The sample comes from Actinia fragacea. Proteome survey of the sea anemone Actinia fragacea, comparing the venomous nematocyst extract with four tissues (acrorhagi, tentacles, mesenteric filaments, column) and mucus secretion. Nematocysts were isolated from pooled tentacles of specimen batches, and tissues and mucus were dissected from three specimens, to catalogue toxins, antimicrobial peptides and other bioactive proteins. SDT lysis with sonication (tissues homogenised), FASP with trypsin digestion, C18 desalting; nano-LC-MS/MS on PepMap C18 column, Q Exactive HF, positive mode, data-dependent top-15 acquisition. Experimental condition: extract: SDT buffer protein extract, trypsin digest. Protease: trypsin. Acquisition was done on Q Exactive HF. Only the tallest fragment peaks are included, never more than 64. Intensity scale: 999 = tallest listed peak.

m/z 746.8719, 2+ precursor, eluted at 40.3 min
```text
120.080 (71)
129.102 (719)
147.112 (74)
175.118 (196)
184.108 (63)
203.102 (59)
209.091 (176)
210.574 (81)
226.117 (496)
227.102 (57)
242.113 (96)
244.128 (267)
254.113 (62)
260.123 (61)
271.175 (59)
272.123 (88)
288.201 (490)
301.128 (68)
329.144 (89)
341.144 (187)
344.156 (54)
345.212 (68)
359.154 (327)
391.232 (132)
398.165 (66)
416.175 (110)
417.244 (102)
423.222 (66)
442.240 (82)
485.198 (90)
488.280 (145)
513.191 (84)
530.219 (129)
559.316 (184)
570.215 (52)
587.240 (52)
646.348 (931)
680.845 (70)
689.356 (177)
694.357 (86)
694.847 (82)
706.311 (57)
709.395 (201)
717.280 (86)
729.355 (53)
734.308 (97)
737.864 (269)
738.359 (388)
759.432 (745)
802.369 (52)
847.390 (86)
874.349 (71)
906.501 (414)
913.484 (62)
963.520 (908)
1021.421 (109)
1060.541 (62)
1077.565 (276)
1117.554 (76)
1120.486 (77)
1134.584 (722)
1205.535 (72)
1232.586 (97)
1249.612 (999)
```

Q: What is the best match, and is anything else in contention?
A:
1. DKDGNGFISAAELR [99%]

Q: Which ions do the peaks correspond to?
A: 120.08 [F immonium], 175.12 [y1+], 226.12 [b2-H2O+], 227.10 [b2-NH3+], 244.13 [b2+], 254.11 [AAE-H2O internal], 271.18 [y2-NH3+], 272.12 [AAE internal], 288.20 [y2+], 341.14 [b3-H2O+], 359.15 [b3+], 398.17 [b4-H2O+], 416.18 [b4+], 417.24 [y3+], 488.28 [y4+], 513.19 [b5-NH3+], 530.22 [b5+], 559.32 [y5+], 570.22 [b6-NH3+], 587.24 [b6+], 646.35 [y6+], 680.85 [y13-NH3++], 689.36 [y13++], 706.31 [a7+], 717.28 [b7-NH3+], 734.31 [b7+], 737.86 [precursor-H2O++], 738.36 [precursor-NH3++], 759.43 [y7+], 847.39 [b8+], 906.50 [y8+], 963.52 [y9+], 1060.54 [y10-NH3+], 1077.57 [y10+], 1117.55 [y11-NH3+], 1134.58 [y11+], 1205.54 [b12+], 1232.59 [y12-NH3+], 1249.61 [y12+]

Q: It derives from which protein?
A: Calmodulin-like protein 12 (LOC116309061, A0A6P8J6M5, Actinia tenebrosa), residues 94 to 107; it is shared, with other genes numbering 1.

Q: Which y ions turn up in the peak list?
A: y1, y2, y3, y4, y5, y6, y7, y8, y9, y10, y11, y12 and y13.

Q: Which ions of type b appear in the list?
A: b2, b3, b4, b5, b6, b7, b8 and b12.

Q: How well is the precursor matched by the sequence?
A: The theoretical value, m/z 746.8732, yields a relative error of -1.7 ppm.